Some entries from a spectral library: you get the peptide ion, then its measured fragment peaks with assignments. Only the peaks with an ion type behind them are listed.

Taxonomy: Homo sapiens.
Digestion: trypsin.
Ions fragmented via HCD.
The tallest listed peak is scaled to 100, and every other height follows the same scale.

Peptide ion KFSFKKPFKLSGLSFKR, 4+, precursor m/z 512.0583
120.081 : 30 (Imm-F)
175.119 : 24 (y1)
207.114 : 21 (internal-FS-CO)
217.134 : 14 (y3-NH3++)
235.109 : 11 (internal-FS)
245.128 : 11 (internal-PF)
257.197 : 10 (internal-KK)
259.145 : 9 (b2-NH3)
269.161 : 19 (y4++)
276.171 : 27 (b2)
303.214 : 10 (y2)
363.204 : 5 (b3)
373.224 : 10 (internal-KPF)
375.222 : 8 (b6-NH3++)
383.736 : 13 (b6++)
397.730 : 10 (y7++)
427.256 : 24 (y11+++)
427.591 : 27 (y11+++ iso1)
432.261 : 6 (b7++)
450.282 : 18 (y3)
454.272 : 11 (y8++)
469.956 : 7 (y12+++)
486.308 : 9 (internal-PFKL)
505.795 : 5 (b8++)
506.296 : 6 (b8++ iso1)
507.553 : 7 (precursor-H2O++++)
507.803 : 42 (precursor-NH3++++)
508.052 : 51 (precursor-NH3++++ iso1)
510.272 : 5 (b4)
518.321 : 24 (y9++)
537.316 : 56 (y4)
561.679 : 6 (y14+++)
590.689 : 34 (y15+++)
591.021 : 43 (y15+++ iso1)
620.356 : 5 (b5-H2O)
630.361 : 4 (internal-PFKLSG)
631.378 : 5 (y11-H2O++)
631.878 : 6 (y11-H2O++ iso1)
638.366 : 26 (b5)
639.710 : 42 (y16+++)
640.380 : 100 (y11++)
650.398 : 8 (y5)
704.430 : 17 (y12++)
707.421 : 30 (y6)
766.468 : 6 (b6)
768.472 : 10 (y13++)
794.454 : 58 (y7)
907.538 : 35 (y8)
1035.628 : 10 (y9)
Probability correct: 0.99

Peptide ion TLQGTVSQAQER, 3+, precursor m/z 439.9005
175.120 : 19 (y1)
183.114 : 4 (internal-TV-H2O)
186.089 : 6 (internal-QG)
187.146 : 65 (a2)
198.089 : 5 (internal-SQ-H2O)
200.105 : 5 (internal-QA)
201.125 : 6 (internal-TV)
215.141 : 17 (b2)
216.100 : 12 (internal-SQ)
242.152 : 5 (internal-LQ)
286.152 : 4 (y2-H2O)
287.137 : 14 (y2-NH3)
304.164 : 16 (y2)
307.160 : 12 (y5-H2O++)
343.199 : 8 (b3)
351.167 : 8 (y6-NH3++)
415.196 : 10 (y3-NH3)
432.224 : 42 (y3)
483.259 : 16 (b5-H2O)
486.239 : 4 (y4-NH3)
501.271 : 10 (b5)
503.261 : 100 (y4)
543.277 : 15 (y10-H2O++)
613.312 : 4 (y5-H2O)
614.293 : 32 (y5-NH3)
631.320 : 32 (y5)
700.346 : 8 (y6-H2O)
701.327 : 12 (y6-NH3)
718.353 : 57 (y6)
817.415 : 7 (y7)
918.472 : 5 (y8)
Probability correct: 0.99